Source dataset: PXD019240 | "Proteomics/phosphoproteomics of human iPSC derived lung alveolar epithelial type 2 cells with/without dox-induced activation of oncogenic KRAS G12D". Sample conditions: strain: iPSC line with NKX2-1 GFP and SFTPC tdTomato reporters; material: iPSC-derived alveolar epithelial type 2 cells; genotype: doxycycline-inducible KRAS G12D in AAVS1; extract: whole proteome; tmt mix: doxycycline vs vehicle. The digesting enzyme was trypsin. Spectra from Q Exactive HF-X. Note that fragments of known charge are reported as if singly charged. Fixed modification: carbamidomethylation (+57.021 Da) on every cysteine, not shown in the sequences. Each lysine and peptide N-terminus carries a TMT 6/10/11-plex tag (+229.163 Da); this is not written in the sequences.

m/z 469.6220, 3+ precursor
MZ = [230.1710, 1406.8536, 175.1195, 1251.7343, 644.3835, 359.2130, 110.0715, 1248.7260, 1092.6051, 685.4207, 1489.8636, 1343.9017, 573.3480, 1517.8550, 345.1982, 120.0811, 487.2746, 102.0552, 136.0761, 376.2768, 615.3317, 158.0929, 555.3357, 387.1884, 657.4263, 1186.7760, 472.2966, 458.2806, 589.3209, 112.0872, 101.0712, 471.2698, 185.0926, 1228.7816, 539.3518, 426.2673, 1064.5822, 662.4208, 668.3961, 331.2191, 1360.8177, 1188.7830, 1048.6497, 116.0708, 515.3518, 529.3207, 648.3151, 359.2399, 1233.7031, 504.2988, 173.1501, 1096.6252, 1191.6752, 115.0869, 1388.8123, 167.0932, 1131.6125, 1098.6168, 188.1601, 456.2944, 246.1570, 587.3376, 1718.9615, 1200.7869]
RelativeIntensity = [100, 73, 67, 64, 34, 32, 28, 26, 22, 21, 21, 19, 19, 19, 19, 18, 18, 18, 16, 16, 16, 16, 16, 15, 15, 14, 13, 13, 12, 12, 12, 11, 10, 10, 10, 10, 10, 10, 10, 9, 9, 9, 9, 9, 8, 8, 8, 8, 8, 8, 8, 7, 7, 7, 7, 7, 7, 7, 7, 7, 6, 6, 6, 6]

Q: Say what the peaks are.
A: Imm-Q (101.0712), Imm-E (102.0552), Imm-R-NH3 (112.0872), Imm-F (120.0811), y1-NH3 (158.0929), y1 (175.1195), whole tag (230.1710), a1 (331.2191), b1 (359.2130), b2 (487.2746), y2-NH3 (515.3518), a3 (587.3376), b3 (615.3317), y3-NH3 (662.4208), y6 (1048.6497), precursor (1406.8536)

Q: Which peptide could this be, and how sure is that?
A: EQQLFKR
How sure: 90%
Lower-ranked matches: none

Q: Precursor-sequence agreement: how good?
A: Expected m/z 469.6222; deviation -0.4 ppm.

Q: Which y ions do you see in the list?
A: y1 and y6.